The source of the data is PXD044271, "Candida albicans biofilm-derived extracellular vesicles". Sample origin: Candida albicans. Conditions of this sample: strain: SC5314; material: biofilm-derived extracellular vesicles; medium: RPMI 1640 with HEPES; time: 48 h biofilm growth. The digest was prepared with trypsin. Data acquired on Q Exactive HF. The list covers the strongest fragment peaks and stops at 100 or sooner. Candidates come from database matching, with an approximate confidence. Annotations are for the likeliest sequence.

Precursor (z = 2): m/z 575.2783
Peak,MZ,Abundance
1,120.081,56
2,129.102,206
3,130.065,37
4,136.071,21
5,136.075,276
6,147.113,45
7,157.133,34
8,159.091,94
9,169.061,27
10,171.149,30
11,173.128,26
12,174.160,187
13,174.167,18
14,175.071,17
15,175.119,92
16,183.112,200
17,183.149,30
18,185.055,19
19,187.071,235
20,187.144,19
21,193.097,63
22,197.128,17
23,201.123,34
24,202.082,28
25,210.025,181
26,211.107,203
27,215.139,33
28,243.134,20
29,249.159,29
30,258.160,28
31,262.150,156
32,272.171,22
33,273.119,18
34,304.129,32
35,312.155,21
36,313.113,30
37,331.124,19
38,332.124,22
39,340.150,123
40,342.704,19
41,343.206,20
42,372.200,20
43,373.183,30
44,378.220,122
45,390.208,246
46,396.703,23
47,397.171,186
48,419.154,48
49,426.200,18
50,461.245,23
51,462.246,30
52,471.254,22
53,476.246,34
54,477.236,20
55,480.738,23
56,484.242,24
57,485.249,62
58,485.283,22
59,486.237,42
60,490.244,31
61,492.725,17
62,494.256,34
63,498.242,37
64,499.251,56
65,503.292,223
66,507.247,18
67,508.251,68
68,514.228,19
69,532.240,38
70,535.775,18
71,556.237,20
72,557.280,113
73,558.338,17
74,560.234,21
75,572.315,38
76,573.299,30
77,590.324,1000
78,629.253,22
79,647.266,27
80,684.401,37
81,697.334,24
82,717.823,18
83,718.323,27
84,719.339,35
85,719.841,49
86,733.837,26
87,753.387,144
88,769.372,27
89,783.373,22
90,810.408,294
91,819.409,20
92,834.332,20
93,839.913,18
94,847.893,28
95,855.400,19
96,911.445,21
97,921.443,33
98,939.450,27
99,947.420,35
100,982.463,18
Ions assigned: y1+ = 175.12, y2+ = 262.15, y3+ = 390.21, y4+ = 503.29, y5+ = 590.32, y6+ = 753.39, y7+ = 810.41, y8+ = 939.45, b2+ = 211.11, b3+ = 340.15, b4+ = 397.17, b5+ = 560.23, b6+ = 647.27, y3-H2O+ = 372.20, y3-NH3+ = 373.18, y4-H2O+ = 485.28, y5-H2O+ = 572.32, y5-NH3+ = 573.30, y7-H2O++ = 396.70, y8-H2O+ = 921.44, b2-H2O+ = 193.10, b6-H2O+ = 629.25, a2+ = 183.11, a3+ = 312.16, a5+ = 532.24, internal-EG-H2O = 169.06, internal-SI-CO = 173.13, internal-EG = 187.07, internal-SI = 201.12, Y immonium = 136.08
First choice: (pyro)-QVEGYSIQSR, 0.99
Modified residues: cyclisation to pyroglutamate on the N-terminus | Elemental formula: C49H76N14O18 | Explained intensity: 59% | Bond coverage: 8 of 9 | From protein: Proteasome subunit beta (PRE7, A0A1D8PLK1) | Position in protein: 52-61 | Measured neutral mass: 1148.542 Da | Order not shown by the fragments: Q1-V2